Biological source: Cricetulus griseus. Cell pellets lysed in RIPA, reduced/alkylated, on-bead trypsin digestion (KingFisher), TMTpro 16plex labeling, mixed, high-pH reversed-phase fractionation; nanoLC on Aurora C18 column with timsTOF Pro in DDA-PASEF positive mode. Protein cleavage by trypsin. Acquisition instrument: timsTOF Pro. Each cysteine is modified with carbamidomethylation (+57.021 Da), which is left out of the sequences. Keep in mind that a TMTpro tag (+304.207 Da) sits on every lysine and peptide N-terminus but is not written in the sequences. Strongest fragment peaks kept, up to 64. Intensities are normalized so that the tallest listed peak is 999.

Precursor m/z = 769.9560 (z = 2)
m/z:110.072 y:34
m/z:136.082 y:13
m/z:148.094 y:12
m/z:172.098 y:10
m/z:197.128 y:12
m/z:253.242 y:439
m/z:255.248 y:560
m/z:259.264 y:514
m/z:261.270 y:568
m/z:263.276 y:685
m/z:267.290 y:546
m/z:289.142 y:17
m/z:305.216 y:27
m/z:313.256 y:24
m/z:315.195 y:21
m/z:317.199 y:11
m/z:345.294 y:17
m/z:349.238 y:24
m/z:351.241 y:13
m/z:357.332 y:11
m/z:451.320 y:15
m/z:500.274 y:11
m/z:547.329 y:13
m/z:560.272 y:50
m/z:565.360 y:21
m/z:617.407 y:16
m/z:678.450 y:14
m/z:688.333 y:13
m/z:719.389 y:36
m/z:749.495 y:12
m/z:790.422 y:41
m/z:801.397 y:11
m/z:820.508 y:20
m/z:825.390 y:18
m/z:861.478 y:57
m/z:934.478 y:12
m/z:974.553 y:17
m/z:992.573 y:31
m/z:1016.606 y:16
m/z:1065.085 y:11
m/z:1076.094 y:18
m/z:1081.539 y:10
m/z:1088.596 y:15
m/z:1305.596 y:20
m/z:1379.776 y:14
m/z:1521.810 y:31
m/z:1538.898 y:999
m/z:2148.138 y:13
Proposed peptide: LEGDAALNK 0.90
Modifications: only the fixed ones
Chemical formula: C55[13C]14H117N13[15N]4O21
Monoisotopic mass: 1537.8961 Da
Intensity explained: 6%
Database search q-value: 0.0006
Precursor neutral mass: 1537.897 Da
Peak assignments:
- 861.478: b(6)
- 790.422: b(5)
- 719.389: b(4)
- 992.573: y(7)
- 305.216: intact tag
- 565.360: y(2)
- 820.508: y(5)
- 974.553: b(7)
- 451.320: y(1)
- 1088.596: b(8)
- 678.450: y(3)
- 749.495: y(4)